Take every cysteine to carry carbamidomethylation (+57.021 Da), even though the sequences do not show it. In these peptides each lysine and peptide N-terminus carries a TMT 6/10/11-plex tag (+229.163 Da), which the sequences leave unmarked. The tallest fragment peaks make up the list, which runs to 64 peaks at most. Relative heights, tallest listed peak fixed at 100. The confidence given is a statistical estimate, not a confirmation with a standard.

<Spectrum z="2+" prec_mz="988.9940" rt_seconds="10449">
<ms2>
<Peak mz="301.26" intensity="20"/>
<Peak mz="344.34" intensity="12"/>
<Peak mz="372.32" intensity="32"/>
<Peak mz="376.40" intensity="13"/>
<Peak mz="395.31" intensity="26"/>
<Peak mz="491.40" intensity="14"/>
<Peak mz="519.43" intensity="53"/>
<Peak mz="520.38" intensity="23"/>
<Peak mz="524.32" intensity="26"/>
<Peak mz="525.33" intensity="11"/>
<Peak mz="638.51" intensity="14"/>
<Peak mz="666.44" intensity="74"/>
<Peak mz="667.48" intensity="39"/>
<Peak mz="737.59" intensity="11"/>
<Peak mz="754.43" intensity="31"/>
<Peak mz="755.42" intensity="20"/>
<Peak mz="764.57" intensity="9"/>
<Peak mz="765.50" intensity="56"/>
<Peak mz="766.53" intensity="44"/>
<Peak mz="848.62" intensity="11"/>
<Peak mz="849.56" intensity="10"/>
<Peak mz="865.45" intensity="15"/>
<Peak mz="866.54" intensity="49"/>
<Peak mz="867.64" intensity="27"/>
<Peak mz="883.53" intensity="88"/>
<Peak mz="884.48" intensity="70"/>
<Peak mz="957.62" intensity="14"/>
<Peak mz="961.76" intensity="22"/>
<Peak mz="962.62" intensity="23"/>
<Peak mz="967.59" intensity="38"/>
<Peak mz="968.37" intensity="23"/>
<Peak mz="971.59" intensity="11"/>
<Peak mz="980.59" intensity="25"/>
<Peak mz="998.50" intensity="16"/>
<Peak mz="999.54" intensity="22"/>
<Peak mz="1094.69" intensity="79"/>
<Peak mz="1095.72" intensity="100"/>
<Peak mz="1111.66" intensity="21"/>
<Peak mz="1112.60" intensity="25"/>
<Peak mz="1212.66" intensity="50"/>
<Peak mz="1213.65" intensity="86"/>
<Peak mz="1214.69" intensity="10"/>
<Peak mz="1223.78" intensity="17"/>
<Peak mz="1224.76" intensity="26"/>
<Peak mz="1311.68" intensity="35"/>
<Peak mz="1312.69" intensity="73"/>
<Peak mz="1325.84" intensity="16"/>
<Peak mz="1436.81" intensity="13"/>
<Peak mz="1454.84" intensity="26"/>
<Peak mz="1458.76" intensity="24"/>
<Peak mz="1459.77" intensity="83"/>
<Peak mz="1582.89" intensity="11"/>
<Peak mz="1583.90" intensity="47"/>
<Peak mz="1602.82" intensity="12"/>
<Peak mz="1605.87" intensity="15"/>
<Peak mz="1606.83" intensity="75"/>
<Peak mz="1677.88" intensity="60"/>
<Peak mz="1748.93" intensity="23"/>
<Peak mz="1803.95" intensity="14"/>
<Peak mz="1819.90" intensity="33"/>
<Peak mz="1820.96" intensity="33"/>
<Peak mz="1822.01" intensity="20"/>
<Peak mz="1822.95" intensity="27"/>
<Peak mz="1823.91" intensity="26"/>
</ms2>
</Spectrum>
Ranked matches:
* AAFFVTLDETEEGYR (0.99)
Formula: C87[13C]4H134N19[15N]O29
Theoretical neutral mass: 1975.9730 Da
Bond coverage: 11 of 14
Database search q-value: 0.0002
Taxon: Homo sapiens
Order not fixed by the main ion series: T10-E11, G13-R15
Fragment annotation: y3+ at 395.31; y4+ at 524.32; y6+ at 754.43; y7+ at 883.53; y8+ at 998.50; y9+ at 1111.66; y10+ at 1212.66; y11+ at 1311.68; y12+ at 1458.76; y13+ at 1605.87; b1+ at 301.26; b2+ at 372.32; b3+ at 519.43; b4+ at 666.44; b5+ at 765.50; b6+ at 866.54; b8+ at 1094.69; b9+ at 1223.78; b12+ at 1582.89; y7-H2O+ at 865.45; b6-H2O+ at 848.62; a2+ at 344.34; a3+ at 491.40; a4+ at 638.51; a5+ at 737.59; b3+ M+1 at 520.38; y4+ M+1 at 525.33; b4+ M+1 at 667.48; b6+ M+1 at 867.64

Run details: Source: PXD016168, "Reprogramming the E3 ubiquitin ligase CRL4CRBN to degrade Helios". Species sampled: Homo sapiens. Digestion protease: trypsin. Fragmentation was carried out by CID, with Orbitrap Fusion Lumos as the instrument. Fragment m/z values are accurate only to about 0.5.